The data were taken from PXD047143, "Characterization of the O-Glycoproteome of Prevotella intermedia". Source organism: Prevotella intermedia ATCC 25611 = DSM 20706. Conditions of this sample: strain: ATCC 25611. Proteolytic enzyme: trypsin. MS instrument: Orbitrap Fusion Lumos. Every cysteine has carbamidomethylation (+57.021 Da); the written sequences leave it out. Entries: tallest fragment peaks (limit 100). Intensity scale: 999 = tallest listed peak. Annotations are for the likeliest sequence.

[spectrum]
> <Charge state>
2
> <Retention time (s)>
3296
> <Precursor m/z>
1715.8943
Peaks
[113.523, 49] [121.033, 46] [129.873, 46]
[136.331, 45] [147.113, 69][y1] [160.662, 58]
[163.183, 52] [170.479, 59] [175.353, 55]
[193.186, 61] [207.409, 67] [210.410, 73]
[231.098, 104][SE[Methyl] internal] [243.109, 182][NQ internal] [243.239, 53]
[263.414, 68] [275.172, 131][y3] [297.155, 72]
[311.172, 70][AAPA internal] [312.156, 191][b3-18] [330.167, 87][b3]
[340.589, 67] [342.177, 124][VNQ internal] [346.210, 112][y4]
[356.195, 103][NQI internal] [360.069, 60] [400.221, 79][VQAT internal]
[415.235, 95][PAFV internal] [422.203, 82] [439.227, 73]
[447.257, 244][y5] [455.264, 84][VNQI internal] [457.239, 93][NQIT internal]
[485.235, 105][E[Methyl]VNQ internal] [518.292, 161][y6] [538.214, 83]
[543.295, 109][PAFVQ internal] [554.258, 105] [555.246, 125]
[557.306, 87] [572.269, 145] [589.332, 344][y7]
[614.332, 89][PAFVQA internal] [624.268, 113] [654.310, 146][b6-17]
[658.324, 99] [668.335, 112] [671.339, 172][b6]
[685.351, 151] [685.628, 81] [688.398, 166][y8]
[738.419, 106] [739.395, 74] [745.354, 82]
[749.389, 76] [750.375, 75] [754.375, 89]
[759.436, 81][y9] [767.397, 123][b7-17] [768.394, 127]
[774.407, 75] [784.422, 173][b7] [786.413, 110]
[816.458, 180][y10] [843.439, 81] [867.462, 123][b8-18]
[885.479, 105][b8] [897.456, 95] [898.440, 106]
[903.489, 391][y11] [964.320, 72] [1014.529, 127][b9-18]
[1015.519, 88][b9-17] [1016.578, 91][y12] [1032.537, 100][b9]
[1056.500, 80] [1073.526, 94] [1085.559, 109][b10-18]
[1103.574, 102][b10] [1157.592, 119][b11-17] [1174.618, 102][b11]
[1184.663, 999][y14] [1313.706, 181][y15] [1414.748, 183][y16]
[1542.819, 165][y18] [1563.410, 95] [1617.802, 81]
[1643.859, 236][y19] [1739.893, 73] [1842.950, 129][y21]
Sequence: VSE[Methyl]VNQITFAAPAFVQATGATEPALSGAVAATAAGK (85%); something else (15%)
Chemical formula: C152H244N40O50
Theoretical neutral mass: 3429.7780 Da
Matched intensity: 65%
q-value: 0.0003
Observed mass: 3429.774 Da
Order not shown by the fragments: V1-E3, V4-Q6, P12-V15, Q16-A17, G19-A20, P23-A24, A34-G35